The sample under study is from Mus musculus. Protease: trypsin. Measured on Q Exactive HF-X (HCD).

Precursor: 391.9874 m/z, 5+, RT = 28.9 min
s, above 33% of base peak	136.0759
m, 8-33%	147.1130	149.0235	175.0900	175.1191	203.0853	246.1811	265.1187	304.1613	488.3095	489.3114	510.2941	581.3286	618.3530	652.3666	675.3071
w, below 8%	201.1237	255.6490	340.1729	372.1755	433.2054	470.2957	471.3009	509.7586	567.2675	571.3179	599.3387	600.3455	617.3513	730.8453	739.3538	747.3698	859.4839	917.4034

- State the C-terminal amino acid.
  Arginine, i.e. R.

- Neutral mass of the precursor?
  Neutral mass = 5 × (m/z − 1.00728) = 1954.901 Da.

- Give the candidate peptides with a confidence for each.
  YSDIKSEDDRWKEER
Conf.: near certain, 99%

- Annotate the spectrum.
  136.0759 -> immonium Y; 175.1191 -> y1; 304.1613 -> y2; 340.1729 -> y7^3; 433.2054 -> y3; 509.7586 -> y7^2; 567.2675 -> y8^2; 675.3071 -> y10^2; 730.8453 -> y11-17^2; 739.3538 -> y11^2; 747.3698 -> y5

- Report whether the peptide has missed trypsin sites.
  The enzyme failed to cut after K5, R10 and K12, giving a count of 3.

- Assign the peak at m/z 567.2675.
  m/z 567.2675 represents y8^2, namely the last 8 residues (DDRWKEER), charge 2+.

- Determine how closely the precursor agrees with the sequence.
  The theoretical m/z is 391.9877, which gives an error of -0.7 ppm.